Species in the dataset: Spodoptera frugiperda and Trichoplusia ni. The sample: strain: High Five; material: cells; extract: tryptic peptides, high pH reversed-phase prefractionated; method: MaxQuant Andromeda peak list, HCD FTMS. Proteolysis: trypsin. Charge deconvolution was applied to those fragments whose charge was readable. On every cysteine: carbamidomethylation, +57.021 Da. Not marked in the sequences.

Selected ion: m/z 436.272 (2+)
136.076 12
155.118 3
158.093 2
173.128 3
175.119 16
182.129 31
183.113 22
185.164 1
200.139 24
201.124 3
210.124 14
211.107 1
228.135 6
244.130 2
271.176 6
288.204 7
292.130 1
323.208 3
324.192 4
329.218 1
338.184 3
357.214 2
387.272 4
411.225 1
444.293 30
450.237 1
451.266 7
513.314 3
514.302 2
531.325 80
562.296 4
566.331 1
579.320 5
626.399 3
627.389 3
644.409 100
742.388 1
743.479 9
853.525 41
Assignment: QVLSGVLR (confidence 0.99)
Mods: none
Observed mass: 870.529 Da
Order not shown by the fragments: none
Peak annotations: {"y(6)": 644.409, "y(5)": 531.325, "y(4)": 444.293, "a(2)": 200.139, "internal LS-H2O": 183.113, "y(1)": 175.119, "b(2)-H2O": 210.124, "y(7)": 743.479, "y(2)": 288.204, "y(2)-NH3": 271.176, "b(2)": 228.135, "b(3)-NH3": 324.192, "y(3)": 387.272, "internal LS-CO": 173.128, "b(3)-H2O": 323.208, "internal LS": 201.124, "y(6)-NH3": 627.389, "y(6)-H2O": 626.399, "y(5)-H2O": 513.314, "internal VLSG": 357.214, "y(5)-NH3": 514.302, "internal SGV": 244.130, "y(1)-NH3": 158.093, "b(4)-NH3": 411.225, "b(6)-H2O": 566.331, "b(2)-NH3": 211.107}